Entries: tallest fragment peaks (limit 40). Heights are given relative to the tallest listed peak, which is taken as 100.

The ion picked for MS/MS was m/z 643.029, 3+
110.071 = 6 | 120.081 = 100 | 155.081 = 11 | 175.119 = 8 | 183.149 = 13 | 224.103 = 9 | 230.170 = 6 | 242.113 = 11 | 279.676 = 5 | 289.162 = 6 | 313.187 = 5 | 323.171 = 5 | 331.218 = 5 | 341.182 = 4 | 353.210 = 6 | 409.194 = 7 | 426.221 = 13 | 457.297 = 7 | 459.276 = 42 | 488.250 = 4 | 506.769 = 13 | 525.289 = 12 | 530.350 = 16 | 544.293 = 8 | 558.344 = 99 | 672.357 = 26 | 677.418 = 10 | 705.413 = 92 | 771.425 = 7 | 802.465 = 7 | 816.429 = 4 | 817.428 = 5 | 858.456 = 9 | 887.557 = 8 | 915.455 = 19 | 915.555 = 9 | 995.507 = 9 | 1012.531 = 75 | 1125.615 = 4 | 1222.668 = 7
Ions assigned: 110.07: H immonium | 120.08: F immonium | 155.08: PG internal | 175.12: y1 | 224.10: PGS-H2O internal | 230.17: cleaved tag | 242.11: PGS internal | 289.16: y2 | 331.22: b1 | 341.18: PGSV internal | 409.19: y3-NH3 | 426.22: y3 | 459.28: b2 | 488.25: PGSVF internal | 506.77: y9²⁺ | 525.29: y4 | 530.35: a3 | 558.34: b3 | 672.36: y5 | 677.42: a4 | 705.41: b4 | 771.43: y6 | 802.47: b5 | 858.46: y7 | 887.56: a6 | 915.56: b6 | 995.51: y9-NH3 | 1012.53: y9 | 1125.62: y10 | 1222.67: y11
Ranked matches:
#1 [TMT6plex]-TQVFPLPGSVFVHNR, probability 99%
Explained intensity: 89%
Cleavages seen: 13 of 14

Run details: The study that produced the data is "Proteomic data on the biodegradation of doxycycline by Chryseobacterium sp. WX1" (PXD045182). Sample from Chryseobacterium sp. P567. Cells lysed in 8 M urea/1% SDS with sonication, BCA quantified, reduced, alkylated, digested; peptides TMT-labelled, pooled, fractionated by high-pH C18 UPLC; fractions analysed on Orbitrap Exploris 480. Sample conditions: strain: WX1; material: cells; time: 24 h; medium: doxycycline degradation medium. The sample was digested using trypsin. Mass spectrometer: Orbitrap Exploris 480. Fragmentation method: HCD.